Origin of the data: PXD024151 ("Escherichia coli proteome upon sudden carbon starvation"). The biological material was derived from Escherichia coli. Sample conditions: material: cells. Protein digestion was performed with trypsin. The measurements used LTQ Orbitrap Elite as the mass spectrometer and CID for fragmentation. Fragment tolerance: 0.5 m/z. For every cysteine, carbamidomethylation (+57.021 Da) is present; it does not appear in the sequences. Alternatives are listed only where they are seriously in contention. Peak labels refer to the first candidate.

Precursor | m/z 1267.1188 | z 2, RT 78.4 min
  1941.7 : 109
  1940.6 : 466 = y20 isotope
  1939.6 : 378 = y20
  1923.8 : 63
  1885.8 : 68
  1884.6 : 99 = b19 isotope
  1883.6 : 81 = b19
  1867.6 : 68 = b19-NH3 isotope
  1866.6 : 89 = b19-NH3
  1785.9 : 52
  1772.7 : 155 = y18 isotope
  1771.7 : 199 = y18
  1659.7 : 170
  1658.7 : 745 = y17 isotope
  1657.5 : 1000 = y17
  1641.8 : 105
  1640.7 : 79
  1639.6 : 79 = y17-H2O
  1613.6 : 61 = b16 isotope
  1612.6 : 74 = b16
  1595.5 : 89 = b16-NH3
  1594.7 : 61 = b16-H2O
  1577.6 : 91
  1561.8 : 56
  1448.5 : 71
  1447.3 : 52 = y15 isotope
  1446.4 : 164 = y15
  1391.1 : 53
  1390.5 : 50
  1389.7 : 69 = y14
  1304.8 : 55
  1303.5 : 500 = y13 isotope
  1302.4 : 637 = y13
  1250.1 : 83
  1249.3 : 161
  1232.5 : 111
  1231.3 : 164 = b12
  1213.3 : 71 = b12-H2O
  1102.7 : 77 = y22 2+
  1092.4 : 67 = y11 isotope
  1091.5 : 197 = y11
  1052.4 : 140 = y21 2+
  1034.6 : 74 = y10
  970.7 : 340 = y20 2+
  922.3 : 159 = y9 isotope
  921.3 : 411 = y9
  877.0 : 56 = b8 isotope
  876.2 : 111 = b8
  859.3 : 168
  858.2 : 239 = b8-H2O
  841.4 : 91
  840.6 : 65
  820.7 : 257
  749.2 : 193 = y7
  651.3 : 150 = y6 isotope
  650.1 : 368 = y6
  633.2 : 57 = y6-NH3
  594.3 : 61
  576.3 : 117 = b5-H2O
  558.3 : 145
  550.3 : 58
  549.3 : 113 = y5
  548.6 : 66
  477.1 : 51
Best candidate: VTETYPANPNGSPNGITAVTTESGR
Chance of being right: 99%
PTMs: none; Elemental formula: C106H169N31O41; Theoretical neutral mass: 2532.2092 Da; Mass error: +5.5 ppm; Protein match: Phosphoribosylformylglycinamidine synthase (purL, Q8XA46); Residues: 1229-1253; Species: Escherichia coli; Observed mass: 2532.223 Da; Stretches of unproven order: V1-E3, P6-A7, P9-N10, P13-N14, T17-A18, T21-R25